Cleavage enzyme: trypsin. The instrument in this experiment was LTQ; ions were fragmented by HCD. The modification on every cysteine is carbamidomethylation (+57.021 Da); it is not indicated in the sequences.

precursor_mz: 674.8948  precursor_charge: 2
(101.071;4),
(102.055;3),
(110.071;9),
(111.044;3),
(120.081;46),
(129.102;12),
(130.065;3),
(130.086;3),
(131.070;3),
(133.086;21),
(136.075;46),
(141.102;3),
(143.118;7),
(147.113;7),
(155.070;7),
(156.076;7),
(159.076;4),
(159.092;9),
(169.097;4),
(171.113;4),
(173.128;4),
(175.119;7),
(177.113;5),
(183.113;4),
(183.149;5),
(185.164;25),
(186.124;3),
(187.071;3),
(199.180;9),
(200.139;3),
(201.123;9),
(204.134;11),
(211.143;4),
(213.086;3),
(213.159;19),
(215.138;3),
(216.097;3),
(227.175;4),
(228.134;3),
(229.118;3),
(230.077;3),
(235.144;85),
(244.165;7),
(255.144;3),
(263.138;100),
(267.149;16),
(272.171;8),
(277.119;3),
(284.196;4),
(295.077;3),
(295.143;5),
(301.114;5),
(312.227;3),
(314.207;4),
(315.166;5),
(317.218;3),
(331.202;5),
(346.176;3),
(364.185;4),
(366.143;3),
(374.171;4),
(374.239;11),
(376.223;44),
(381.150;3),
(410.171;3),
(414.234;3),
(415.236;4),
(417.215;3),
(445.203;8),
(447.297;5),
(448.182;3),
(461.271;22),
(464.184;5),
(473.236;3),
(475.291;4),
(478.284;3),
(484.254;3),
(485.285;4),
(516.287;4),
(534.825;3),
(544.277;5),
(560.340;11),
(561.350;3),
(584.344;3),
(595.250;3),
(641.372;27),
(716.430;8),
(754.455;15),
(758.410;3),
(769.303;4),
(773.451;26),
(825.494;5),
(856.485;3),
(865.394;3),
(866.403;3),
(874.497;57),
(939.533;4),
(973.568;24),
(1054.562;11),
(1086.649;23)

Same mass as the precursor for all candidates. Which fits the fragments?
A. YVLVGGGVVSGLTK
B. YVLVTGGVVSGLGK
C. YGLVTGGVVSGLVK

Pick B, YVLVTGGVVSGLGK. b and y ions matched in the spectrum: 7 for A, 14 for B and 1 for C.

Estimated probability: 99%
Peaks accounted for: y1 +K at 147.113 | y2 +G at 204.134 | y3 +L at 317.218 | y4 +G at 374.239 | y5 +S at 461.271 | y6 +V at 560.340 | y8 +GV at 716.430 | y9 +G at 773.451 | y10 +T at 874.497 | y11 +V at 973.568 | y12 +L at 1086.649 | b2 +YV at 263.138 | b3 +L at 376.223 | b4 +V at 475.291 | y1-H2O at 129.102 | y1-NH3 at 130.086 | y2-H2O at 186.124 | y10-H2O at 856.485 | y11-H2O++ at 478.284 | y12-H2O++ at 534.825 | a2 at 235.144 | a4 at 447.297 | internal GL-CO at 143.118 | internal TG at 159.076 | internal GL at 171.113 | internal VT-CO at 173.128 | internal VT-H2O at 183.113 | internal VL-CO at 185.164 | internal VT at 201.123 | internal VL at 213.159 | internal TGG at 216.097 | internal GLG at 228.134 | internal VLV at 312.227 | internal LVT at 314.207 | internal VTGG at 315.166 | immonium Y at 136.075
Probable co-eluting peptide: FFDNAIGVNVPR (2+), giving y1 at 175.119 | y2 at 272.171 | b2 at 295.143 | b3 at 410.171 | y4 at 485.285 | b5 at 595.250 | y6 at 641.372 | y7 at 754.455 | y8 at 825.494 | y9 at 939.533 | y10 at 1054.562